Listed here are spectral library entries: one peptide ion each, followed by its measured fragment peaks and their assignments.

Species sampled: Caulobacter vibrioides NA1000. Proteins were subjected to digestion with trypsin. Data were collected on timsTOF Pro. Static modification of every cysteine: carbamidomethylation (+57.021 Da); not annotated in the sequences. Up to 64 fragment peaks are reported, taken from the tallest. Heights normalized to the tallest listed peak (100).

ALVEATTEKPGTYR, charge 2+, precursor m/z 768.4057
* (284.194, 2%) [b3]
* (385.198, 1%)
* (385.208, 2%)
* (414.239, 1%)
* (454.226, 1%)
* (456.278, 2%) [a5]
* (484.280, 3%) [b5]
* (486.255, 2%)
* (526.775, 1%) [y9++]
* (593.304, 15%) [y5]
* (625.793, 1%)
* (667.345, 2%) [y12-H2O++]
* (721.394, 6%) [y6]
* (797.417, 2%)
* (815.432, 1%)
* (850.446, 4%) [y7]
* (951.481, 3%)
* (951.488, 4%) [y8]
* (1052.538, 1%) [y9]
* (1053.556, 1%)
* (1054.537, 2%)
* (1123.564, 2%)
* (1123.576, 9%) [y10]
* (1124.567, 3%)
* (1252.618, 10%) [y11]
* (1252.623, 2%)
* (1254.627, 1%)
* (1351.686, 13%) [y12]
* (1499.789, 4%)
* (1517.792, 4%)
* (1535.808, 100%) [parent]
P(correct): 99%

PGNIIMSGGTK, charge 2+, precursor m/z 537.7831
* (200.140, 2%)
* (219.149, 1%)
* (241.163, 1%)
* (247.144, 1%)
* (257.157, 1%)
* (269.121, 21%) [b3]
* (299.100, 2%)
* (305.183, 2%) [y3]
* (308.145, 1%)
* (337.186, 6%)
* (354.213, 16%) [a4]
* (354.245, 1%)
* (355.197, 3%)
* (362.205, 7%) [y4]
* (376.691, 4%)
* (382.196, 3%)
* (382.209, 17%) [b4]
* (384.204, 1%)
* (431.226, 1%) [y5-H2O]
* (449.236, 23%) [y5]
* (450.270, 6%)
* (461.240, 2%)
* (467.295, 4%) [a5]
* (467.301, 2%)
* (478.261, 2%) [b5-NH3]
* (495.295, 6%) [b5]
* (500.188, 1%)
* (518.256, 2%)
* (518.273, 2%)
* (529.151, 1%)
* (529.274, 17%) [parent-NH3++]
* (532.741, 1%)
* (539.781, 6%)
* (547.248, 1%)
* (562.264, 4%) [y6-H2O]
* (580.275, 38%) [y6]
* (582.264, 2%)
* (582.303, 1%)
* (590.263, 1%)
* (593.268, 2%)
* (598.290, 2%)
* (598.311, 1%)
* (599.340, 1%)
* (609.305, 3%) [b6-NH3]
* (615.315, 5%)
* (615.322, 15%)
* (626.334, 1%) [b6]
* (674.347, 2%)
* (693.360, 35%) [y7]
* (694.353, 7%)
* (704.352, 3%)
* (730.353, 5%)
* (806.444, 11%) [y8]
* (816.430, 3%)
* (829.414, 7%)
* (875.382, 1%)
* (903.473, 4%)
* (920.485, 12%) [y9]
* (922.475, 4%)
* (961.485, 2%)
* (977.508, 32%) [y10]
* (988.473, 2%)
* (1074.475, 3%)
* (1074.563, 100%) [parent]
P(correct): 99%